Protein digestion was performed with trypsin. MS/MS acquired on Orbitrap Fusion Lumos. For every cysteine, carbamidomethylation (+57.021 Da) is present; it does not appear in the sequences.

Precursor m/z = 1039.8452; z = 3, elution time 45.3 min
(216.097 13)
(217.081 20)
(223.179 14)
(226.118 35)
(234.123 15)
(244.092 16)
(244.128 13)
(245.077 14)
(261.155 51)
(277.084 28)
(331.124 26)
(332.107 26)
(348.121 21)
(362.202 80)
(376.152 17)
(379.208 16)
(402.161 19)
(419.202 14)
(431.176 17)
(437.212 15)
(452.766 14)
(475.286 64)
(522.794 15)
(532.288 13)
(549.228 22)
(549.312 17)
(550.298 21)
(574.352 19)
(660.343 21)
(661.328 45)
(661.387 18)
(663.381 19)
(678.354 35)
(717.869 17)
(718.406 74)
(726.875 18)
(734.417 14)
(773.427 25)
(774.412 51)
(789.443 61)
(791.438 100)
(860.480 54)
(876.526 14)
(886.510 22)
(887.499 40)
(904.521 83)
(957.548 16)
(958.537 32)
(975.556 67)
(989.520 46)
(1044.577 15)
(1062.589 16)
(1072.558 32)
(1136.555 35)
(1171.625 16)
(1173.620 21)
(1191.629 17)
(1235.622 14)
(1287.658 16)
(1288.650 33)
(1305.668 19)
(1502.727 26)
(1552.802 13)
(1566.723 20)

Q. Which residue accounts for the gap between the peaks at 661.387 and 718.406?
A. With a residue mass of 57.021, glycine (G) matches the gap of 57.019.

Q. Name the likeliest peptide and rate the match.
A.
* QIHGLELIASENFVSDEVM[Oxidation]EAAGSVLTNK (confidence 0.99)

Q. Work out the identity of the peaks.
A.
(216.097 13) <internal-TN>
(217.081 20) <internal-SE>
(223.179 14) <unknown>
(226.118 35) <unknown>
(234.123 15) <unknown>
(244.092 16) <internal-EN>
(244.128 13) <y2-NH3>
(245.077 14) <internal-DE>
(261.155 51) <y2>
(277.084 28) <internal-M[Oxidation]E>
(331.124 26) <internal-SEN>
(332.107 26) <internal-SDE>
(348.121 21) <internal-M[Oxidation]EA>
(362.202 80) <y3>
(376.152 17) <internal-EVM[Oxidation]>
(379.208 16) <b3>
(402.161 19) <internal-ASEN>
(419.202 14) <b4-NH3>
(431.176 17) <internal-VSDE>
(437.212 15) <internal-HGLE>
(452.766 14) <b8++>
(475.286 64) <y4>
(522.794 15) <b10-H2O++>
(532.288 13) <b5-NH3>
(549.228 22) <unknown>
(549.312 17) <b5>
(550.298 21) <unknown>
(574.352 19) <y5>
(660.343 21) <b6-H2O>
(661.328 45) <b6-NH3>
(661.387 18) <y6>
(663.381 19) <unknown>
(678.354 35) <b6>
(717.869 17) <b13-H2O++>
(718.406 74) <y7>
(726.875 18) <b13++>
(734.417 14) <unknown>
(773.427 25) <b7-H2O>
(774.412 51) <b7-NH3>
(789.443 61) <y8>
(791.438 100) <b7>
(860.480 54) <y9>
(876.526 14) <a8>
(886.510 22) <b8-H2O>
(887.499 40) <b8-NH3>
(904.521 83) <b8>
(957.548 16) <b9-H2O>
(958.537 32) <b9-NH3>
(975.556 67) <b9>
(989.520 46) <y10>
(1044.577 15) <b10-H2O>
(1062.589 16) <b10>
(1072.558 32) <y11-CH4SO>
(1136.555 35) <y11>
(1171.625 16) <y12-CH4SO>
(1173.620 21) <b11-H2O>
(1191.629 17) <b11>
(1235.622 14) <y12>
(1287.658 16) <b12-H2O>
(1288.650 33) <b12-NH3>
(1305.668 19) <b12>
(1502.727 26) <y15-CH4SO>
(1552.802 13) <unknown>
(1566.723 20) <y15>